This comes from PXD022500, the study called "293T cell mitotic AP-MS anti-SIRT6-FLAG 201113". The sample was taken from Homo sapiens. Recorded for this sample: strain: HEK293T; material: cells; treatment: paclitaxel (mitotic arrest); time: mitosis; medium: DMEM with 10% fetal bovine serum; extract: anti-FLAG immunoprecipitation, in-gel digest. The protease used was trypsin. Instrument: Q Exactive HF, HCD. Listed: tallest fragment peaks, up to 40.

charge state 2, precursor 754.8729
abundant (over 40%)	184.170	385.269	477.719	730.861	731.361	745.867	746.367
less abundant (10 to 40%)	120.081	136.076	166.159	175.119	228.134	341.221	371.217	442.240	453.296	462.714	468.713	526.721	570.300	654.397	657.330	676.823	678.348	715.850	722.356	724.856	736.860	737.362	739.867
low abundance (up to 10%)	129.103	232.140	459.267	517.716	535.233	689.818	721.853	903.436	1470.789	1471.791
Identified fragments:
746.367 → parent-H2O++ iso1
745.867 → parent-H2O++
228.134 → b2+
175.119 → y1+
442.240 → y4-NH3+
570.300 → y5-H2O+
526.721 → y10-NH3++
657.330 → y6-H2O+
341.221 → b3+
459.267 → y4+
689.818 → y13-NH3++
232.140 → y2+
535.233 → y10++
Top candidate: LNLVDLAGSENIGR, carrying a calcium ion in place of two protons (+37.947 Da) at an undetermined site
Match probability: 0.40
Precursor neutral mass: 1507.731 Da